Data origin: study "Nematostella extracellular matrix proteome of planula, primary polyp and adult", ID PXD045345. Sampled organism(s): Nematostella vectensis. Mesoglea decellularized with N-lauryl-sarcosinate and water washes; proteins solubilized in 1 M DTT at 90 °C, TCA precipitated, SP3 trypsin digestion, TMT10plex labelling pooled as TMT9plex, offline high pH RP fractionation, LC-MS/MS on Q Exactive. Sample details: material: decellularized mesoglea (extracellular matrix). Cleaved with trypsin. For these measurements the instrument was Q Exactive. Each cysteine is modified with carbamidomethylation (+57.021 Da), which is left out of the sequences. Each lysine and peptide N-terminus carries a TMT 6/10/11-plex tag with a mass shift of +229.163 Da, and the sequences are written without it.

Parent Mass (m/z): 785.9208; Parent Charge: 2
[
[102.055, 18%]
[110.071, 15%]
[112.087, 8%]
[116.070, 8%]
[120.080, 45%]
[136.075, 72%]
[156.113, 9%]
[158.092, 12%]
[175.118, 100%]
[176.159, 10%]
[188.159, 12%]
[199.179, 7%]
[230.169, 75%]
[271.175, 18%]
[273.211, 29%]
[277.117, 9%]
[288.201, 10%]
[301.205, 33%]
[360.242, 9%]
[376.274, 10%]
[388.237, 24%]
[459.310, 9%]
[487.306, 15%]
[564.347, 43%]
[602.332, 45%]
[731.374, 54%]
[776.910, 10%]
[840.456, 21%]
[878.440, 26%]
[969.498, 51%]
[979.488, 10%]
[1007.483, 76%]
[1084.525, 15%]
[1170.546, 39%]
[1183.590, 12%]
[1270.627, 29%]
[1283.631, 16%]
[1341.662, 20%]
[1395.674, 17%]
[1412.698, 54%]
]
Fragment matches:
102.055	imm(E)
112.087	imm(R-NH3)
120.080	imm(F)
136.075	imm(Y)
158.092	y1-NH3
175.118	y1
230.169	cleaved tag
271.175	y2-NH3
273.211	a1
277.117	internal EF
288.201	y2
301.205	b1
360.242	a2
388.237	b2
459.310	a3
487.306	b3
564.347	y4
602.332	b4
731.374	b5
776.910	prec-H2O++
840.456	y6
878.440	b6
969.498	y7
979.488	a7
1007.483	b7
1084.525	y8
1170.546	b8
1183.590	y9
1270.627	y10
1283.631	b9
Peptide matches:
1) ASVDEFEYLLR, very high
Modified residues: only the fixed ones
Molecular formula: C69[13C]4H112N15[15N]O22
Theoretical neutral mass: 1569.8242 Da
Error: +1.8 ppm
Cleavages seen: 10 of 10
Source protein: EF-hand domain-containing protein (NEMVEDRAFT_v1g161329, A7RPQ2)
Position in protein: 131-141
Protein's organism: Nematostella vectensis
Neutral mass: 1569.827 Da
Stretches of unproven order: none